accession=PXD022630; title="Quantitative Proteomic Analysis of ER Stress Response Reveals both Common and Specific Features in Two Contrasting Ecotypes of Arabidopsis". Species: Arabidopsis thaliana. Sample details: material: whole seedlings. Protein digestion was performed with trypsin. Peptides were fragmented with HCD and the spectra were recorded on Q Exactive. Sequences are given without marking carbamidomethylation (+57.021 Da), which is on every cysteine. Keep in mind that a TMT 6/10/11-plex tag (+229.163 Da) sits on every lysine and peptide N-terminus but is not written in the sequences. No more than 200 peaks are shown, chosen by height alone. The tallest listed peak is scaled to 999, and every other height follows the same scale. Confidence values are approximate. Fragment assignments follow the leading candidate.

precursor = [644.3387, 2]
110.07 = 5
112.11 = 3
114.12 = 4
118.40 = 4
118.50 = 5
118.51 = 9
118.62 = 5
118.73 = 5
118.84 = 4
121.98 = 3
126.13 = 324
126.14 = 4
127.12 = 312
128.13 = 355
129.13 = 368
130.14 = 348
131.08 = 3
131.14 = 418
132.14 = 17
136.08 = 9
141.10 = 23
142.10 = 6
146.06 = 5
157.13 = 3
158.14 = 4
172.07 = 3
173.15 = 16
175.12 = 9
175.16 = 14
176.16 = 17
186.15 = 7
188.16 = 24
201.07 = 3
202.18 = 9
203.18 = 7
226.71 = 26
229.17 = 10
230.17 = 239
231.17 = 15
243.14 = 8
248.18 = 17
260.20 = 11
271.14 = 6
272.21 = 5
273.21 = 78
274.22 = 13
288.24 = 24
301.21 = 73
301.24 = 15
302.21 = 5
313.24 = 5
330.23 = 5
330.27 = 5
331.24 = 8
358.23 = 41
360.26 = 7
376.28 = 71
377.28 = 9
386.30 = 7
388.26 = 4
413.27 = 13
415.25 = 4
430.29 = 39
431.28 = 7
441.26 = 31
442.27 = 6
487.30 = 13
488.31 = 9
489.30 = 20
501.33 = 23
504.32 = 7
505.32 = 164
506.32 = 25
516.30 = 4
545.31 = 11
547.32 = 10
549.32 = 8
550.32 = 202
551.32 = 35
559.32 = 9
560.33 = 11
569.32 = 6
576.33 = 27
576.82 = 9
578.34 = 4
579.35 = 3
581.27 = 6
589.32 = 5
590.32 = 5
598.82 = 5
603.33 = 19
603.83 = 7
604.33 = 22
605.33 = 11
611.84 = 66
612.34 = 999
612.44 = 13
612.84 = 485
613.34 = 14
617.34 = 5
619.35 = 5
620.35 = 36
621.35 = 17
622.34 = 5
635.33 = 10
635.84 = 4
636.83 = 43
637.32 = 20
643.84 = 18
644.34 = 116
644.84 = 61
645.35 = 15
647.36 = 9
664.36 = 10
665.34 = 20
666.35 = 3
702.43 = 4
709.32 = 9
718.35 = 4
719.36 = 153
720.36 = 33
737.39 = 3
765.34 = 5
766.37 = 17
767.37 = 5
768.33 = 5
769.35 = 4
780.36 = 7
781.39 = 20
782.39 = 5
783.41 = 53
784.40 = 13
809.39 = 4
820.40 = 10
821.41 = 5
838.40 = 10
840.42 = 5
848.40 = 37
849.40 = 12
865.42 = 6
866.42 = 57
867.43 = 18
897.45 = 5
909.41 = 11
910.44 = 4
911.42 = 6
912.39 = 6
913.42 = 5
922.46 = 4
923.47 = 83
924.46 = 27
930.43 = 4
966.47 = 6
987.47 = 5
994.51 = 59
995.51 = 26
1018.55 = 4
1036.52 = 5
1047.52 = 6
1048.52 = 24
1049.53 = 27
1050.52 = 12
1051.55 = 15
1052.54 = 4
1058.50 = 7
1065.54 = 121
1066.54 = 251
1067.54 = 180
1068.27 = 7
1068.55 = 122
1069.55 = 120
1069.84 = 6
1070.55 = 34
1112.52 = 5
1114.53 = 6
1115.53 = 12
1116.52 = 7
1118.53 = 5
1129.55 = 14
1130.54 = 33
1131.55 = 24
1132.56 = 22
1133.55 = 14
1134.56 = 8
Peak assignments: reporter ion at 126.13, reporter ion at 127.12, reporter ion at 128.13, reporter ion at 129.13, reporter ion at 130.14, reporter ion at 131.14, reporter ion M+1 at 132.14, Imm-Y at 136.08, tag ion at 230.17, tag ion M+1 at 231.17, a1+ at 273.21, a1+ M+1 at 274.22, b1+ at 301.21, b1+ M+1 at 302.21, a2+ at 330.23, b2+ at 358.23, y1+ at 376.28, y1+ M+1 at 377.28, b3-CH4SO+ at 441.26, b3-CH4SO+ M+1 at 442.27, y2-H2O+ at 487.30, y2-H2O+ M+1 at 488.31, y2+ at 505.32, y2+ M+1 at 506.32, b4-CH4SO+ at 604.33, b4-CH4SO+ M+1 at 605.33, parent-CH4SO++ at 612.34, parent-CH4SO++ M+1 at 612.84, parent-CH4SO++ M+2 at 613.34, y3+ at 620.35, y3+ M+1 at 621.35, y3+ M+2 at 622.34, parent-H2O++ at 635.33, parent-H2O++ M+1 at 635.84, parent++ at 644.34, parent++ M+1 at 644.84, b5-CH4SO+ at 719.36, b5-CH4SO+ M+1 at 720.36, b5-H2O+ at 765.34, y4+ at 783.41, y4+ M+1 at 784.40, b6-CH4SO+ at 848.40, b6-CH4SO+ M+1 at 849.40, b6+ at 912.39, y5-NH3+ at 913.42, y6-CH4SO+ at 923.47, y6-CH4SO+ M+1 at 924.46, y6+ at 987.47
What it could be:
- AGM[Oxidation]YDEK - 90%
Modifications: oxidation on M3
Monoisotopic mass: 1286.6582 Da
Mass error: +3.6 ppm
Share of listed intensity explained: 67%
Backbone bonds with an ion: 6 of 6
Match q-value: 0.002